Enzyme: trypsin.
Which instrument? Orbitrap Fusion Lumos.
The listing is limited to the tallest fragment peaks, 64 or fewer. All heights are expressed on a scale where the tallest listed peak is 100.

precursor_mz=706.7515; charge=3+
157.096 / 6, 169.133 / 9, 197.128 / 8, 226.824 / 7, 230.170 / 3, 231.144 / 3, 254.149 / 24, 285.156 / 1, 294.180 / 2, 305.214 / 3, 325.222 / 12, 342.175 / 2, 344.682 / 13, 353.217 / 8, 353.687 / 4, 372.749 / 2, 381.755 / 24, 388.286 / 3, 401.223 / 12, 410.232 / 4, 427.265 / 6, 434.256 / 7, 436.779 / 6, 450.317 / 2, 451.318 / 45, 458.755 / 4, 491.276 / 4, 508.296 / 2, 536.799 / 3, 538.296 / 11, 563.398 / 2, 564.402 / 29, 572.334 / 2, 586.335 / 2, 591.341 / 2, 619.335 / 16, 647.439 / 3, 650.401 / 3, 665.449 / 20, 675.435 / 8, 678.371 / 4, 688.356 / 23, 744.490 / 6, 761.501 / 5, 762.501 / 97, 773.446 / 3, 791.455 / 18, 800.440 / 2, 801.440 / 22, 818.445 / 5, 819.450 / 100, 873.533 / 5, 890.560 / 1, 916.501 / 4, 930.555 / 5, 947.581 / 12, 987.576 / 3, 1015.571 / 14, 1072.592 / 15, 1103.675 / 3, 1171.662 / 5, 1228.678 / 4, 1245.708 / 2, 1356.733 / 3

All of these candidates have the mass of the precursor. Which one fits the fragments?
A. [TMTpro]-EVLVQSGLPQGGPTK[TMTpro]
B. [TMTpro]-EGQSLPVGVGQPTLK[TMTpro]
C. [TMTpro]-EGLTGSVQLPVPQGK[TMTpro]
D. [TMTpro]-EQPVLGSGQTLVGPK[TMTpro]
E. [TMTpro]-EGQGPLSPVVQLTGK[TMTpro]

Answer: B, [TMTpro]-EGQSLPVGVGQPTLK[TMTpro]. Matched fragment ions of the b and y series: 4 for A, 19 for B, 3 for C, 5 for D and 4 for E.

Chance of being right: 99%
What each peak is:
- 451.318: y1
- 564.402: y2
- 665.449: y3
- 762.501: y4
- 381.755: y4++
- 890.560: y5
- 947.581: y6
- 1103.675: y8
- 650.401: y10++
- 434.256: b1
- 491.276: b2
- 619.335: b3
- 819.450: b5
- 916.501: b6
- 1015.571: b7
- 1072.592: b8
- 1171.662: b9
- 1228.678: b10
- 1356.733: b11
- 647.439: y3-H2O
- 744.490: y4-H2O
- 372.749: y4-H2O++
- 873.533: y5-NH3
- 436.779: y5-H2O++
- 930.555: y6-NH3
- 688.356: b4-H2O
- 801.440: b5-H2O
- 591.341: a3
- 791.455: a5
- 987.576: a7
- 157.096: internal VG
- 169.133: internal PV-CO
- 197.128: internal PV
- 254.149: internal PVG
- 285.156: internal VGQ
- 342.175: internal GVGQ
- 353.217: internal PVGV
- 538.296: internal PVGVGQ
- 305.214: whole tag